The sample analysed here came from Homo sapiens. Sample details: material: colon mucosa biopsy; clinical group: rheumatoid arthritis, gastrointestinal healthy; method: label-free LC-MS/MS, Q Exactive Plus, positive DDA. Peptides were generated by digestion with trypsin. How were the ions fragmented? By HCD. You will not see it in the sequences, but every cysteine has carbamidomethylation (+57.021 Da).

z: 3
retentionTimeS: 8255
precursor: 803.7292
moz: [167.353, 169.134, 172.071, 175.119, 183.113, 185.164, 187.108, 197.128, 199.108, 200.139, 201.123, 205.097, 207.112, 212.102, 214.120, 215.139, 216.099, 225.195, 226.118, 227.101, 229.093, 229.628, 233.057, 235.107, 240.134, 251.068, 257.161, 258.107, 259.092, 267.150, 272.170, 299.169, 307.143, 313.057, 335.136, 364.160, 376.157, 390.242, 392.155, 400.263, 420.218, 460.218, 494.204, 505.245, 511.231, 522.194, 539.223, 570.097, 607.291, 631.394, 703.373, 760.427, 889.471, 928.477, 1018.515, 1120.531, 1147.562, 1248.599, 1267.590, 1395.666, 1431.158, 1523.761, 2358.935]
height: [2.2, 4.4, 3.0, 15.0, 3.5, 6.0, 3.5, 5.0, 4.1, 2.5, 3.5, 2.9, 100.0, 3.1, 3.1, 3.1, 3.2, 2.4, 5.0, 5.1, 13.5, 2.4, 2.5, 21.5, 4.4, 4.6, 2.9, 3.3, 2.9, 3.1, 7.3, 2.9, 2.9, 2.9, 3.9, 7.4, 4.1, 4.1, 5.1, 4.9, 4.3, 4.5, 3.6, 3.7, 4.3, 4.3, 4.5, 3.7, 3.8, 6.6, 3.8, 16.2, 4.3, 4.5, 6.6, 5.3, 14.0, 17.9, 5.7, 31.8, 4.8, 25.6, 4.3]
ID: SFFGGNYIKFTEEEEQLSRK
Confidence in the match: 99%
Not ruled out: none
Formula: C109H161N27O35 | Calculated mass: 2408.1648 Da | Mass error: +0.4 ppm | Protein: Cocaine esterase (CES2, O00748) | Precursor neutral mass: 2408.166 Da
Labelled peaks:
  390.242 y3
  631.394 y5
  760.427 y6
  889.471 y7
  1018.515 y8
  1147.562 y9
  1248.599 y10
  1395.666 y11
  1523.761 y12
  235.107 b2
  364.160 b3-H2O
  207.112 a2
  172.071 internal GN
  183.113 internal LS-H2O
  201.123 internal LS
  205.097 internal FG
  229.093 internal GGN
  258.107 internal EQ
  259.092 internal EE
  335.136 internal GNY
  376.157 internal FGGN
  392.155 internal GGNY